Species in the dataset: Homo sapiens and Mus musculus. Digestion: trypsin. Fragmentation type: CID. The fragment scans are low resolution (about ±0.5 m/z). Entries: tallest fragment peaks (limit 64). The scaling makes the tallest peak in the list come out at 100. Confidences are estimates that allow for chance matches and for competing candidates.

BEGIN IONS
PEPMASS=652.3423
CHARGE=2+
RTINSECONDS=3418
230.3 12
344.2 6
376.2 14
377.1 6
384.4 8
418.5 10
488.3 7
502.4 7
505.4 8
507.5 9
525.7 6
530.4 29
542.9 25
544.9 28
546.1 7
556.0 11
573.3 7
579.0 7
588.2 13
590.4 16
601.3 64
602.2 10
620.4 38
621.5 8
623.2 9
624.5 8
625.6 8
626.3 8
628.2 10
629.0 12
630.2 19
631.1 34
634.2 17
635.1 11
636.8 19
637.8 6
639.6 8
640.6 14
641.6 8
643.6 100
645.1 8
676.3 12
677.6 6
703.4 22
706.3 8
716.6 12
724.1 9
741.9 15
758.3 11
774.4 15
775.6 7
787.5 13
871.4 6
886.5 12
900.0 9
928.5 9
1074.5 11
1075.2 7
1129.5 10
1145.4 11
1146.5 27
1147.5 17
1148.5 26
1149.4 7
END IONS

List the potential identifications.
[TMT6plex]-GGWAPTSWGR [secure, 98%]

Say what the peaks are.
{"b2": 344.2, "y4-NH3": 488.3, "a3": 502.4, "y4": 505.4, "b3": 530.4, "a4": 573.3, "b4": 601.3, "b4 M+1": 602.2, "prec-H2O++": 643.6, "y6": 703.4, "y7": 774.4, "y7 M+1": 775.6, "b7": 886.5, "b9": 1129.5}

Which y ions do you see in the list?
y4, y6 and y7.